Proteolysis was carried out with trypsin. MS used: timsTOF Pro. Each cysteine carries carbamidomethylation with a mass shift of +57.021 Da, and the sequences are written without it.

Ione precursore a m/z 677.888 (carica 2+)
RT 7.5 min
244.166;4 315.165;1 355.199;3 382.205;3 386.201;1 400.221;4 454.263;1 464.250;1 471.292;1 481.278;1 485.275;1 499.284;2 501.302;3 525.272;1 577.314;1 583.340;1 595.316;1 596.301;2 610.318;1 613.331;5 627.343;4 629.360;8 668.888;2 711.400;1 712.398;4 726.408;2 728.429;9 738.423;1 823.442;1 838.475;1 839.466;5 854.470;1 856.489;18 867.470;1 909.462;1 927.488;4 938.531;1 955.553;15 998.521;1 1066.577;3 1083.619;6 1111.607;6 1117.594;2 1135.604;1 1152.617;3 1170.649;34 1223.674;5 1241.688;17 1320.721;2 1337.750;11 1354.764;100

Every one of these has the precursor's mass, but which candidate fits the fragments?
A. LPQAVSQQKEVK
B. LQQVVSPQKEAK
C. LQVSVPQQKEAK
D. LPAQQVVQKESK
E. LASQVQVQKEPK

Option E, LASQVQVQKEPK. Tally of matched b and y ions: 1 for A, 1 for B, 1 for C, 1 for D and 15 for E.

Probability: 99%
Matched peaks: 244.166 = y2+, 501.302 = y4+, 629.360 = y5+, 728.429 = y6+, 856.489 = y7+, 955.553 = y8+, 1083.619 = y9+, 1170.649 = y10+, 1241.688 = y11+, 400.221 = b4+, 499.284 = b5+, 627.343 = b6+, 726.408 = b7+, 854.470 = b8+, 1111.607 = b10+, 355.199 = y3-H2O+, 711.400 = y6-NH3+, 838.475 = y7-H2O+, 839.466 = y7-NH3+, 938.531 = y8-NH3+, 1066.577 = y9-NH3+, 1152.617 = y10-H2O+, 577.314 = y10-NH3++, 1223.674 = y11-H2O+, 382.205 = b4-H2O+, 481.278 = b5-H2O+, 610.318 = b6-NH3+, 471.292 = a5+, 668.888 = precursor-H2O++, 1354.764 = precursor+, 315.165 = int SQV, 386.201 = int QKE